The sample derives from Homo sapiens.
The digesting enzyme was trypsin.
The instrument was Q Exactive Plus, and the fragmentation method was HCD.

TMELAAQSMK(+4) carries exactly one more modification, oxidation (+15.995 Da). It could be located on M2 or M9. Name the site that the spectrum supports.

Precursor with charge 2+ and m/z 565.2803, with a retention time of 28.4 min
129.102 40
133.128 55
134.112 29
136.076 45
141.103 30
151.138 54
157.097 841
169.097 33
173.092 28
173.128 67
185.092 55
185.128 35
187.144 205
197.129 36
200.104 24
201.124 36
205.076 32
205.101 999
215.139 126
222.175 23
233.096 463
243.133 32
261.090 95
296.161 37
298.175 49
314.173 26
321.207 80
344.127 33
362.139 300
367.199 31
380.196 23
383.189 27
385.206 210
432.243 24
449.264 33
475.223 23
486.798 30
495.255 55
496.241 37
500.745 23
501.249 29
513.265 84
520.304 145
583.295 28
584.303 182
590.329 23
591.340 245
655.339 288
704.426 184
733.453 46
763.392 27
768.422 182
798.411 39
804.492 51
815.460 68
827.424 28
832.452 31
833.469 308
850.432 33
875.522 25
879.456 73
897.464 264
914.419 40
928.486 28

The site turns out to be M9: TMELAAQSM(ox)K(+4). M9 fits b2 at 233.096, b3 at 362.139 and y6 at 655.339; the alternative, M2, fails to.

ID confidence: very strong
Explained peaks: [(133.128, "y1-H2O"), (134.112, "y1-NH3"), (151.138, "y1"), (185.128, "int LA"), (200.104, "int AQ"), (205.101, "a2"), (215.139, "int EL-CO"), (233.096, "b2"), (243.133, "int EL"), (261.090, "int ME"), (296.161, "int ELA-H2O"), (298.175, "y2"), (314.173, "int ELA"), (321.207, "y3-CH4SO"), (344.127, "b3-H2O"), (362.139, "b3"), (367.199, "y3-H2O"), (385.206, "y3"), (449.264, "y4-CH4SO"), (475.223, "b4"), (495.255, "y4-H2O"), (496.241, "y4-NH3"), (513.265, "y4"), (520.304, "y5-CH4SO"), (584.303, "y5"), (591.340, "y6-CH4SO"), (655.339, "y6"), (704.426, "y7-CH4SO"), (768.422, "y7"), (833.469, "y8-CH4SO"), (879.456, "y8-H2O"), (897.464, "y8")]